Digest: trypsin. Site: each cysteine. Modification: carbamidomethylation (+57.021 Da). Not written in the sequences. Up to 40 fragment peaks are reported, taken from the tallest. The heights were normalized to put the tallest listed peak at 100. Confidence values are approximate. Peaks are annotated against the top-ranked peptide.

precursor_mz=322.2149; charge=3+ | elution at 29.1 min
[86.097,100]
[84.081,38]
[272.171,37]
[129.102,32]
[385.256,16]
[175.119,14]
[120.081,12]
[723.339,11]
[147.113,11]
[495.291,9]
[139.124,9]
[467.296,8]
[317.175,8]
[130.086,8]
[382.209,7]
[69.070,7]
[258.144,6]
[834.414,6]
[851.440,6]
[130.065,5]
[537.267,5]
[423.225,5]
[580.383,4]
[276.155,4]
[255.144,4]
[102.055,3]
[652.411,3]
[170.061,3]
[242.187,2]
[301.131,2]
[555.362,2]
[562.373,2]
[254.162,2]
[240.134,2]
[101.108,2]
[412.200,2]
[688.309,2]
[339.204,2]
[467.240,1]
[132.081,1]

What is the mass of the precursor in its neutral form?
With 1.00728 as the proton mass, (m/z − 1.00728) × 3 = 963.623 Da.

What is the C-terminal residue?
Arginine [R].

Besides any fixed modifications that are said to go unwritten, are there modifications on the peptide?
Negative.

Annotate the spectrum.
175.119 y1 +R
272.171 y2 +P
385.256 y3 +L
555.362 y5 +GI
652.411 y6 +P
242.187 b2 +LK
467.296 b5 +APG
580.383 b6 +I
254.162 y2-H2O
255.144 y2-NH3
562.373 b6-H2O
339.204 internal-APGI
84.081 imm. K-NH3
86.097 imm. L/I
101.108 imm. K

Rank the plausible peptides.
LKAPGILPR, probability 0.98

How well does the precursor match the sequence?
Calculated m/z: 322.2149; error: -0.1 ppm.